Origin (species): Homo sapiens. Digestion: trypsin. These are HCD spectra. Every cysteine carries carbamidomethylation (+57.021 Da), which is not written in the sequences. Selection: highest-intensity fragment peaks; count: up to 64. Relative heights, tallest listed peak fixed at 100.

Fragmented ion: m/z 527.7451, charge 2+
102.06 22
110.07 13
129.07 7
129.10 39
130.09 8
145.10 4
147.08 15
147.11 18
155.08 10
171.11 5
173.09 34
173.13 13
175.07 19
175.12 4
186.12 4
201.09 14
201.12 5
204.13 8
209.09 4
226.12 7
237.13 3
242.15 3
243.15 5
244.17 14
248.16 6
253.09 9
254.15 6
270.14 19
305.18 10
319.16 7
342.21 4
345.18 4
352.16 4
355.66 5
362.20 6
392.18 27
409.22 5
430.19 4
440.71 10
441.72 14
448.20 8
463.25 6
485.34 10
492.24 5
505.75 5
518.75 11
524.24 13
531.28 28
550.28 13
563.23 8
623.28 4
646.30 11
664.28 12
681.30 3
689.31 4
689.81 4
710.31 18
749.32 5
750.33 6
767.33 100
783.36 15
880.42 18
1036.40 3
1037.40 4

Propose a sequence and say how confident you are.
SSIGCSTNTK (near certain, 99%)

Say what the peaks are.
| m/z | ion |
|---|---|
| 767.33 | y7 |
| 129.10 | y1-H2O |
| 270.14 | b3-H2O |
| 175.07 | b2 |
| 710.31 | y6 |
| 147.11 | y1 |
| 880.42 | y8 |
| 147.08 | a2 |
| 550.28 | y5 |
| 440.71 | y8++ |
| 130.09 | y1-NH3 |
| 463.25 | y4 |
| 248.16 | y2 |
| 362.20 | y3 |
| 749.32 | y7-H2O |
| 355.66 | y6++ |
| 345.18 | b4 |

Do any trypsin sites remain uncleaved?
None.

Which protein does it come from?
Cap-specific mRNA (nucleoside-2'-O-)-methyltransferase 2 (CMTR2, Q8IYT2), residues 423 to 432.

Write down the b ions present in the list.
b2 and b4.

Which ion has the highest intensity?
For m/z 767.33, the assignment is y7: the last 7 residues (GCSTNTK), charge 1+.